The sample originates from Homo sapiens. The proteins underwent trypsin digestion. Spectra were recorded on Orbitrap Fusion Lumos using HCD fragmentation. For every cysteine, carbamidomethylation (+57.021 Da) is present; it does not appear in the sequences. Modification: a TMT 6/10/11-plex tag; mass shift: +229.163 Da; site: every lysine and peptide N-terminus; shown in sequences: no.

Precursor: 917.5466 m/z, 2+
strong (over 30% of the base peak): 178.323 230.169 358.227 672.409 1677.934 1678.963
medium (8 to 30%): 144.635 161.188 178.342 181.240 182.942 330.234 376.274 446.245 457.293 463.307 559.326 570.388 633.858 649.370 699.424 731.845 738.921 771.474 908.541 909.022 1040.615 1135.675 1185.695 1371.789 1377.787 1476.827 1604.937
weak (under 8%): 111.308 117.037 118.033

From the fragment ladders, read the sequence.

Precursor (2+) at m/z 917.5466: neutral mass 1833.079 Da.

y ladder (C-terminus first), start = water + proton (19.018):
y1 376.274: +357.256 = K(+229.16)
y2 463.307: +87.033 = S
y(n) 649.370: +186.063 = a mass that would fit W, or A + D, or E + G
y(n) 1135.675: +486.305 = a mass that would fit E + K(+229.16)
y(n) 1377.787: +242.112 = a mass that would fit E + L/I, or N + Q
Delta (MH+ - last y): 456.30 = a mass that would fit A + R, or L/I + N, or Q + V, after taking off the terminal +229.16

Reading the b ions from the N-terminus, with a proton (1.007) as the start:
b1 358.227: +357.220 = Q with the terminal +229.16
b2 457.293: +99.066 = V
b3 570.388: +113.095 = L/I
b4 699.424: +129.036 = E
b(n) 1371.789: +672.365 = a gap (residues unknown)
Gap from the last b ion to MH+ - H2O: 444.29 = a mass that would fit K(+229.16) + S

Partial sequence: QVLE<gap 486.305><gap 186.063>SK. L stands for leucine or isoleucine, which have the same mass.

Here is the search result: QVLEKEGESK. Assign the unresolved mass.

486.305 = K(+229.16)E (calculated 486.300)
186.063 = GE (calculated 186.064)
Peptide mass: 1833.082 Da (calculated).

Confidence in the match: confident
Peak labels: {"y1+": 376.27, "y2+": 463.31, "y4+": 649.37, "y6+": 1135.68, "y8+": 1377.79, "b1+": 358.23, "b2+": 457.29, "b3+": 570.39, "b4+": 699.42, "b8+": 1371.79, "y6-H2O++": 559.33, "a1+": 330.23, "p-H2O++": 908.54, "p-NH3++": 909.02, "cleaved tag": 230.17}